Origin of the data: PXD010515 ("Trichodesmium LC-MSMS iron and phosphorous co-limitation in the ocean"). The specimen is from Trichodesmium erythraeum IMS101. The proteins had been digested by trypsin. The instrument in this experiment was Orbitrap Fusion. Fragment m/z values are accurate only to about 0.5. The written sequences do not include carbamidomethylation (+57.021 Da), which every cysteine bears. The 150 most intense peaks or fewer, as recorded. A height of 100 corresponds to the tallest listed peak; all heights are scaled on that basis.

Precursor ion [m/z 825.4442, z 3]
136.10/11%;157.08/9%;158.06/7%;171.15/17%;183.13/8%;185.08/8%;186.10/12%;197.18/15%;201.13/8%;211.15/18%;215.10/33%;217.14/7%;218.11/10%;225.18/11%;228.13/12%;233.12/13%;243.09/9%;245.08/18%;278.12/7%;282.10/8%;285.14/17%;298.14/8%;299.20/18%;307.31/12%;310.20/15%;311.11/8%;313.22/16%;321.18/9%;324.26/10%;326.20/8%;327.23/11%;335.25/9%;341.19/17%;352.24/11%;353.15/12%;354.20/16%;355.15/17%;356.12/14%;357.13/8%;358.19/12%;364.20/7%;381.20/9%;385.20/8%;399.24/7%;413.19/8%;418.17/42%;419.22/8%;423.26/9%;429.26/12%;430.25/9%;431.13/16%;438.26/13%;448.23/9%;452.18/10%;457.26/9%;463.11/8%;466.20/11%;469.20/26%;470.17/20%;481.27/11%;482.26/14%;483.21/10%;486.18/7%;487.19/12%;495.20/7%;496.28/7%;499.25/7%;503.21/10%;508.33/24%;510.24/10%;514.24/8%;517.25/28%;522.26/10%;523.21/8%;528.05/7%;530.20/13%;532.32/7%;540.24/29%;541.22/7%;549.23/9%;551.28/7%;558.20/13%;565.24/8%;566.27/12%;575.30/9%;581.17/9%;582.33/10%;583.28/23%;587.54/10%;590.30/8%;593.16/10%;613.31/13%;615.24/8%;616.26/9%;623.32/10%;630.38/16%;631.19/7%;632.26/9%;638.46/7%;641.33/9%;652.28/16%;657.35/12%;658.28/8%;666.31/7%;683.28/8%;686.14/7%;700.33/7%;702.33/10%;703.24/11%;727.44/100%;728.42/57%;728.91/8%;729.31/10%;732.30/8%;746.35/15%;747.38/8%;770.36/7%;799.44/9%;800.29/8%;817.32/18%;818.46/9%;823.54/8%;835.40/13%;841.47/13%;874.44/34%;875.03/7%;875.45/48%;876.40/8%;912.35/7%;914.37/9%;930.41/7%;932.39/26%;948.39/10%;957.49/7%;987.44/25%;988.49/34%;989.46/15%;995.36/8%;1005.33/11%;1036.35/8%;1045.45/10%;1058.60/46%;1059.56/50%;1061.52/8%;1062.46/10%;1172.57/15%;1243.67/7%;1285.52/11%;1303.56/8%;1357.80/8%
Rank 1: EIEDAYNLGINAIALFPLVAEAK, secure
Elemental formula: C114H180N26O35
Calculated monoisotopic mass: 2473.3104 Da
Intensity explained: 29%
Cleavages seen: 14 of 22
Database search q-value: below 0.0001
Organism: Trichodesmium erythraeum
Order not fixed by the main ion series: E1-I2, E3-D4, Y6-N7, I10-A12, A14-L15, A20-E21, A22-K23
Peak identities: 136.10 is imm. Y; 201.13 is y2-NH3; 215.10 is a2; 218.11 is y2; 243.09 is b2; 364.20 is y7 2+; 418.17 is y4; 419.22 is y4 M+1; 487.19 is b4; 499.25 is y5-H2O; 517.25 is y5; 558.20 is b5; 630.38 is y6; 631.19 is y6 M+1; 652.28 is b12 2+; 703.24 is b6-H2O; 727.44 is y7; 728.42 is y7 M+1; 817.32 is b7-H2O; 818.46 is b7-H2O M+1; 835.40 is b7; 874.44 is y8; 930.41 is b8-H2O; 948.39 is b8; 987.44 is b9-H2O or y9; 1005.33 is b9; 1058.60 is y10; 1285.52 is b12-H2O; 1303.56 is b12